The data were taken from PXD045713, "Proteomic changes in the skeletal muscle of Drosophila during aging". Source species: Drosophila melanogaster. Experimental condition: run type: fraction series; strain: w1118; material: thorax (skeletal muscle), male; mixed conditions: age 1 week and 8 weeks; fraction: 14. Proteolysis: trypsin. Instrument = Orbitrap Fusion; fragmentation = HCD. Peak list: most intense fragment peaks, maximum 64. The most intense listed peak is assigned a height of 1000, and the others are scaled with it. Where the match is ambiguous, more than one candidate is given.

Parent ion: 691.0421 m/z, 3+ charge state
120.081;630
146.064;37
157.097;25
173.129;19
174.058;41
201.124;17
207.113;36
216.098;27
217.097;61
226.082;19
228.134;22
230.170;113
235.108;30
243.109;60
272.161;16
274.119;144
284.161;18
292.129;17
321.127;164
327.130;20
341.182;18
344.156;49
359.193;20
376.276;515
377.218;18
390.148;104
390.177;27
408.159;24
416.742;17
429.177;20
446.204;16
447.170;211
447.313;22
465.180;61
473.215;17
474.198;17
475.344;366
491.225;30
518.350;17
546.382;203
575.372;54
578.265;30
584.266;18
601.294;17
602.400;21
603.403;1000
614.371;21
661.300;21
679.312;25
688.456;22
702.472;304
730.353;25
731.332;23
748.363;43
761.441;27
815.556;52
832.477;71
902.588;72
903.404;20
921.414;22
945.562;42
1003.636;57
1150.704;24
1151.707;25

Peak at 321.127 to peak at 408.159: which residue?
The peaks are 87.032 apart, matching serine (S) with residue mass 87.032.

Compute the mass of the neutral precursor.
In daltons, 2070.104, from (m/z − 1.00728) × 3.

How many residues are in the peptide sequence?
17 residues in total.

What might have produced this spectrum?
(+42.01)-MFSGLTNQFTSLVGAVK(+229.16), probability 0.99

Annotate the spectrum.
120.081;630 imm(F)
146.064;37 a1
157.097;25 VG internal
173.129;19 SL-CO internal
174.058;41 b1
201.124;17 SL internal
207.113;36 FS-CO internal
216.098;27 TN internal
217.097;61 FS-H2O internal
226.082;19 none
228.134;22 VGA internal
230.170;113 intact tag
235.108;30 FS internal
243.109;60 NQ internal
272.161;16 GLT internal
274.119;144 FSG-H2O internal
284.161;18 none
292.129;17 FSG internal
321.127;164 b2
327.130;20 none
341.182;18 none
344.156;49 TNQ internal
359.193;20 SGLT internal
376.276;515 y1
377.218;18 none
390.148;104 b3-H2O
390.177;27 NQF internal
408.159;24 b3
416.742;17 none
429.177;20 none
446.204;16 none
447.170;211 b4-H2O
447.313;22 none
465.180;61 b4
473.215;17 none
474.198;17 none
475.344;366 y2
491.225;30 TNQF internal
518.350;17 none
546.382;203 y3
575.372;54 none
578.265;30 b5
584.266;18 none
601.294;17 none
602.400;21 none
603.403;1000 y4
614.371;21 none
661.300;21 b6-H2O
679.312;25 b6
688.456;22 none
702.472;304 y5
730.353;25 none
731.332;23 none
748.363;43 none
761.441;27 none
815.556;52 y6
832.477;71 y14 2+
902.588;72 y7
903.404;20 b8-H2O
921.414;22 b8
945.562;42 none
1003.636;57 y8
1150.704;24 y9
1151.707;25 y9 isotope

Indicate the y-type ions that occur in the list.
y1, y2, y3, y4, y5, y6, y7, y8, y9 and y14.

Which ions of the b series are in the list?
b1, b2, b3, b4, b5, b6 and b8.

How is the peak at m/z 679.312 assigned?
The identity of the m/z 679.312 peak is b6: the first 6 residues (MFSGLT), charge 1+.